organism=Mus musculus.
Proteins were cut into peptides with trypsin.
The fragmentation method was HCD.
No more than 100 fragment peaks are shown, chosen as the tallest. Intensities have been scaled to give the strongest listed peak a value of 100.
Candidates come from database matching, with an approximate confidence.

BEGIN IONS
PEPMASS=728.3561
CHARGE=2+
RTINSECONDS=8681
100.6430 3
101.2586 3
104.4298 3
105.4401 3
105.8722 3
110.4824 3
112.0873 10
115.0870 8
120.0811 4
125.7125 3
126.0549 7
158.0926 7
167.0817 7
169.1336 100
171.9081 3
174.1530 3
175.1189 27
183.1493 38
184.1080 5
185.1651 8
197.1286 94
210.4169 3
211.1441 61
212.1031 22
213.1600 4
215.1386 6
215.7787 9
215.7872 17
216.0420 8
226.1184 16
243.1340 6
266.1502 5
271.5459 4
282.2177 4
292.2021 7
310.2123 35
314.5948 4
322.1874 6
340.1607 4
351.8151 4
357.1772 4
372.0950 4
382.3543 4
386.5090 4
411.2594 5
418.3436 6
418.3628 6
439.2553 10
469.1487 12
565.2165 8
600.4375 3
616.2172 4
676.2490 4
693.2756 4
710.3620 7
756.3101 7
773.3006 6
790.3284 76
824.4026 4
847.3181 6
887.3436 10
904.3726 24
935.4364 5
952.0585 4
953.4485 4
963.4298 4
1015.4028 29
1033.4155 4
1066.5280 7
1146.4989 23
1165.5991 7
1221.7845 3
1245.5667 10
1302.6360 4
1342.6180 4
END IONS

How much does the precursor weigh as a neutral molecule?
(m/z − 1.00728) × 2 = 1454.698 Da.

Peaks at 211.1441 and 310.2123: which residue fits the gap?
They sit 99.0682 apart, and that matches valine (V) (residue mass 99.0684).

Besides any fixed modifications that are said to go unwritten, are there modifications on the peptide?
Yes, list phosphorylation on Y9.

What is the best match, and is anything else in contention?
IPVIENPQY(+79.97)FR, 0.99

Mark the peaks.
112.0873 is imm R-NH3; 120.0811 is imm F; 158.0926 is y1-NH3; 169.1336 is int(PV-CO); 175.1189 is y1; 183.1493 is a2; 184.1080 is int(NP-CO); 185.1651 is int(VI-CO); 197.1286 is int(PV); 211.1441 is b2; 212.1031 is int(NP); 213.1600 is int(VI); 215.1386 is int(IE-CO); 216.0420 is imm Y(ph); 226.1184 is int(PQ); 243.1340 is int(IE); 282.2177 is a3; 292.2021 is b3-H2O; 310.2123 is b3; 322.1874 is y2; 340.1607 is int(NPQ); 357.1772 is int(IEN); 372.0950 is int(QY(+79.97)); 439.2553 is int(PVIE); 469.1487 is int(PQY(+79.97)); 565.2165 is y3; 616.2172 is int(PQY(+79.97)F); 676.2490 is y4-NH3; 693.2756 is y4; 773.3006 is y5-NH3; 790.3284 is y5; 887.3436 is y6-NH3; 904.3726 is y6; 1015.4028 is y7-H2O; 1033.4155 is y7; 1146.4989 is y8; 1245.5667 is y9; 1342.6180 is y10

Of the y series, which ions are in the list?
y1, y2, y3, y4, y5, y6, y7, y8, y9 and y10.